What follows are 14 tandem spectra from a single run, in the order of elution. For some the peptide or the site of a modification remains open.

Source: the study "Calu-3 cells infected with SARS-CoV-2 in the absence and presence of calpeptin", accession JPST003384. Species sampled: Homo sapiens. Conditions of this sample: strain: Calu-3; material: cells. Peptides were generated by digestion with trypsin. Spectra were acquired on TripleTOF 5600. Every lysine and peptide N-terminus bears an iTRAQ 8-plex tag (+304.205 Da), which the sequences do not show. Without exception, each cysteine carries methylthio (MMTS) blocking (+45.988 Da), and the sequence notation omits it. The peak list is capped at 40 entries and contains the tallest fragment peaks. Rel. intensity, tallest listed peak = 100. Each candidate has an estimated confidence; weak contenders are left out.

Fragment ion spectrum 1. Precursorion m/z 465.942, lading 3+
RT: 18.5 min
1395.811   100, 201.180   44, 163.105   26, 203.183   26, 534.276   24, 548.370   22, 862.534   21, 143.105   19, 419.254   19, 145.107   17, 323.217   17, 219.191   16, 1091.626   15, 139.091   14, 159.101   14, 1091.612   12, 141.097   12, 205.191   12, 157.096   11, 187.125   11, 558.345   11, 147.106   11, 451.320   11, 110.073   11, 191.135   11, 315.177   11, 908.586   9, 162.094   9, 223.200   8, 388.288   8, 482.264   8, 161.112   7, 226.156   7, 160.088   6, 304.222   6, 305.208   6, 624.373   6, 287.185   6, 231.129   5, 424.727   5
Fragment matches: 305.21 = tag ion, 419.25 = b1, 424.73 = b5^2+, 451.32 = y1, 534.28 = b2, 548.37 = y2, 862.53 = y5, 1395.81 = p
Candidate peptides:
1) NDGTRPK (confidence 65%)
2) anything else (confidence 35%)

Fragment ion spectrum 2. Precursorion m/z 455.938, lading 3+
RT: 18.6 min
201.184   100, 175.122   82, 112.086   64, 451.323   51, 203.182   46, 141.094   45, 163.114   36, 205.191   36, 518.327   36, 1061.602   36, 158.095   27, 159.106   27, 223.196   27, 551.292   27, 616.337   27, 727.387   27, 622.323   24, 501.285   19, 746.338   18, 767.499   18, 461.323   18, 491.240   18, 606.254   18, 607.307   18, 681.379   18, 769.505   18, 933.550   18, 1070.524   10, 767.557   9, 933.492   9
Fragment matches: no assignments
Candidate peptides: not identified

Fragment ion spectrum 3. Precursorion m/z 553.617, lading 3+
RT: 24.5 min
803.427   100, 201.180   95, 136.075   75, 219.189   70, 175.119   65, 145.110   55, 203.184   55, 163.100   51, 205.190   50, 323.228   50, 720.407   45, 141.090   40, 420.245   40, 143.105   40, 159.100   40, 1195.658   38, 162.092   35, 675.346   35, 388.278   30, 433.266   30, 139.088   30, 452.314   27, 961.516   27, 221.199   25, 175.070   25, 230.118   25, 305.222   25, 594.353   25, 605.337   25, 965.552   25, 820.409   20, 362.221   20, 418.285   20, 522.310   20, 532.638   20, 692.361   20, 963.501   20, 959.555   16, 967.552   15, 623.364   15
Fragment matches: no assignments
Candidate peptides: no reliable match

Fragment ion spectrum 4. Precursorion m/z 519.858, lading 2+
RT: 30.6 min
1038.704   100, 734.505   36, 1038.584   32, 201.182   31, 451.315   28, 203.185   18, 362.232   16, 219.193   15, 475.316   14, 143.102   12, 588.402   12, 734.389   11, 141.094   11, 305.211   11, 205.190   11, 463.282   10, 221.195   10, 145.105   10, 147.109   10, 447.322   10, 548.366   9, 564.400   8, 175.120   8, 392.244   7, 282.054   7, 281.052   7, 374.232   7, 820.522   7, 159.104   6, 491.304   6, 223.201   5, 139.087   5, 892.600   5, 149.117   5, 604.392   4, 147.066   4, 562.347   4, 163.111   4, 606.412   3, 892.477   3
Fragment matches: no assignments
Candidate peptides: not identified

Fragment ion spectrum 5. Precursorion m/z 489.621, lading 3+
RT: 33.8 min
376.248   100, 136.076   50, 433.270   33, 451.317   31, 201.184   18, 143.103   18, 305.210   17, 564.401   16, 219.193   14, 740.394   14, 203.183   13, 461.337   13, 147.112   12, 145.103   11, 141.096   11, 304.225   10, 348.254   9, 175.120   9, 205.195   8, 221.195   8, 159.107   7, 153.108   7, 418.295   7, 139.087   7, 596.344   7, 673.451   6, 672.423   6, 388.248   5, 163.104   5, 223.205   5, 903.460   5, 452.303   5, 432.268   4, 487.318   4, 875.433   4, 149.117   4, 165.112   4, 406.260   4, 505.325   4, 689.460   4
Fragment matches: 136.08 = imm Y, 433.27 = b1, 451.32 = y1, 564.40 = y2, 596.34 = b2, 740.39 = b4, 903.46 = b5
Candidate peptides:
1) QYSGYLK (confidence 75%)
2) anything else (confidence 25%)

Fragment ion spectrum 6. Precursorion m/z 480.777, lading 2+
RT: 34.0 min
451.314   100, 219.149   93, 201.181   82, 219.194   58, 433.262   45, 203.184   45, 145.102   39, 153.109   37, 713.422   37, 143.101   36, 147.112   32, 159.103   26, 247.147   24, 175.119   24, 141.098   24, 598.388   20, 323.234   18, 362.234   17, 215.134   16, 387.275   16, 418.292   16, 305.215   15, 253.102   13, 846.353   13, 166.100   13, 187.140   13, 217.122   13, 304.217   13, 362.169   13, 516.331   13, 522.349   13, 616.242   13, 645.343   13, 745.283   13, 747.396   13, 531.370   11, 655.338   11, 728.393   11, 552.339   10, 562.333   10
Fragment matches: no assignments
Candidate peptides: no peptide assigned

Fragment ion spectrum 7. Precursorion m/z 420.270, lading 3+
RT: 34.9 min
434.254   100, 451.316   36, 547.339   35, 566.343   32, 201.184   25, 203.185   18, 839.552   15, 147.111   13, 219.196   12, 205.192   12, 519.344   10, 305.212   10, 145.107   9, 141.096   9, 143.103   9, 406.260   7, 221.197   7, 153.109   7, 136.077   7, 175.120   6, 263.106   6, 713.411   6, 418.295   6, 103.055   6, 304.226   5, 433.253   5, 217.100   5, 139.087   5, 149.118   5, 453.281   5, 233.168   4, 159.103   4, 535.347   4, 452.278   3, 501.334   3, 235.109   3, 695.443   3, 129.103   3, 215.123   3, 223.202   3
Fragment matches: no assignments
Candidate peptides: no reliable match

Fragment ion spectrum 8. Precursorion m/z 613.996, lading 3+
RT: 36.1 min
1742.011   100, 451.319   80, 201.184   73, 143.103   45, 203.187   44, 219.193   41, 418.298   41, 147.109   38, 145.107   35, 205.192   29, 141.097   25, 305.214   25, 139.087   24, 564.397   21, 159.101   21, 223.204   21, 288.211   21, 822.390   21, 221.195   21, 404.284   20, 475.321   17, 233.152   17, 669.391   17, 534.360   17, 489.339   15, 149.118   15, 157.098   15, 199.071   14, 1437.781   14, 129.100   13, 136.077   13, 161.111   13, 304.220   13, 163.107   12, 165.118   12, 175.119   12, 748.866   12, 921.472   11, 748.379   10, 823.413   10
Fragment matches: no assignments
Candidate peptides: none found

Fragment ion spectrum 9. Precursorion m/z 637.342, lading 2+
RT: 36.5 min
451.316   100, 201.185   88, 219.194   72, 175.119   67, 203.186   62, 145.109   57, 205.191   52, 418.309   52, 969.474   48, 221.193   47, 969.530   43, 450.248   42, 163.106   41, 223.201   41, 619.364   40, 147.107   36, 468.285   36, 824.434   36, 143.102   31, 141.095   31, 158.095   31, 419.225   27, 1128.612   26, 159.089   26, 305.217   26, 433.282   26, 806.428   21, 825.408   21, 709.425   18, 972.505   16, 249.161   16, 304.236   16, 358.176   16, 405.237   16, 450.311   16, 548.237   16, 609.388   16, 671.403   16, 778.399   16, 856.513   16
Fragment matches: 158.10 = y1-NH3, 175.12 = y1, 305.22 = tag ion, 450.25 = y3, 468.29 = b1, 548.24 = y4-NH3, 709.43 = b3, 806.43 = y6, 824.43 = b4
Candidate peptides:
1) YIQDFQR (confidence 35%)
2) anything else (confidence 65%)

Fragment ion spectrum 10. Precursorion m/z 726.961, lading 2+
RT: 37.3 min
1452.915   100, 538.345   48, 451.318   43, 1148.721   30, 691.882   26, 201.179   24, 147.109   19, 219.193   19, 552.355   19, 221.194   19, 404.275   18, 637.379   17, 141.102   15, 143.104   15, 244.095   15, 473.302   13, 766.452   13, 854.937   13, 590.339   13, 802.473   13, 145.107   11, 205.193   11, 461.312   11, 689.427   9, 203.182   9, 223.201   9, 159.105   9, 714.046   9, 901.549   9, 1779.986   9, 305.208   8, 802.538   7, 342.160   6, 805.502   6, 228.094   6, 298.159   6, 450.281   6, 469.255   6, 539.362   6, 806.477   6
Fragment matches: no assignments
Candidate peptides: none found

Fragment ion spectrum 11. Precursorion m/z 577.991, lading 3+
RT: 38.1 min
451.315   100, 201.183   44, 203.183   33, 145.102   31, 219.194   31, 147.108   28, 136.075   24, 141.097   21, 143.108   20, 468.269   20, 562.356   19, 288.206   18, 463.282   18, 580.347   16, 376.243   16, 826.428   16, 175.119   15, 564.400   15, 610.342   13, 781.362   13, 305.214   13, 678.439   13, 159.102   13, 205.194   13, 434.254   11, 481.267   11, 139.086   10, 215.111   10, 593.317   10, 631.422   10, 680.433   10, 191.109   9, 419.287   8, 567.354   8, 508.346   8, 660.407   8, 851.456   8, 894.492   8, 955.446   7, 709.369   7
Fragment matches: 305.21 = tag ion, 451.32 = y1, 463.28 = b2, 564.40 = y2, 610.34 = b3, 678.44 = y3, 826.43 = b5, 955.45 = b6
Candidate peptides:
1) SAFSEEVNIK (confidence 85%)
2) anything else (confidence 15%)

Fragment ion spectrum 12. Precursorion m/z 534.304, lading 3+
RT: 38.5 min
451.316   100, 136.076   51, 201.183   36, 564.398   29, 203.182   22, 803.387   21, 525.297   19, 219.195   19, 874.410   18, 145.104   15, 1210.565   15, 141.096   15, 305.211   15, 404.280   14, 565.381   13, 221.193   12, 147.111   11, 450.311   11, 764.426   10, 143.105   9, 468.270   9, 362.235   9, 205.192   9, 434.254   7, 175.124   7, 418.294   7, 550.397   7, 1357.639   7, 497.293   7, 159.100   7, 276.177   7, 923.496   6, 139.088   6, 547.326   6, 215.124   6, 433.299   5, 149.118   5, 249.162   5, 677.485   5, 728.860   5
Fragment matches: 136.08 = imm Y, 305.21 = tag ion, 362.24 = b1, 451.32 = y1, 497.29 = a2, 525.30 = b2, 564.40 = y2, 803.39 = b4, 874.41 = b5
Candidate peptides:
1) GYYDAYLK (confidence 85%)
2) anything else (confidence 15%)

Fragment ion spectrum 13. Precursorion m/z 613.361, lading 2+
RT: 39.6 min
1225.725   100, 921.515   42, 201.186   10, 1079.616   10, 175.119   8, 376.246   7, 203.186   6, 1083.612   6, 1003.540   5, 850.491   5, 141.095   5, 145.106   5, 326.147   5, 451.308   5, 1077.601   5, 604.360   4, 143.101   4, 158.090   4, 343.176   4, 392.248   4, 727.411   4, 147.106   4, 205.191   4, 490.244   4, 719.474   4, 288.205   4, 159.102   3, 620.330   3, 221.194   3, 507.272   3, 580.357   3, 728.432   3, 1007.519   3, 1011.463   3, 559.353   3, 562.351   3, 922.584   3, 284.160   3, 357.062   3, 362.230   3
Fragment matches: 158.09 = y1-NH3, 175.12 = y1, 343.18 = y3-NH3, 392.25 = b1, 490.24 = y4-NH3, 507.27 = y4, 604.36 = p-H2O^2+, 719.47 = b4, 1225.73 = p
Candidate peptides:
1) STLLFGQR (confidence 45%)
2) anything else (confidence 55%)

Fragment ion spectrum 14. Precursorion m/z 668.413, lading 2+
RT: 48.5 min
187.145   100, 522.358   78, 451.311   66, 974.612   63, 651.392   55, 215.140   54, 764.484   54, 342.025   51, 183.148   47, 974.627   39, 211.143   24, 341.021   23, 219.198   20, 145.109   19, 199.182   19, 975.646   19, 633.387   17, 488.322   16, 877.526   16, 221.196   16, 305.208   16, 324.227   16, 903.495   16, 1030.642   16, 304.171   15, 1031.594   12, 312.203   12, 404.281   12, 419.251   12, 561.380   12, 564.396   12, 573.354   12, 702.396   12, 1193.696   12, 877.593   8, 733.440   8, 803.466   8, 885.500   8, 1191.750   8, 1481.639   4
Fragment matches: no assignments
Candidate peptides: no peptide assigned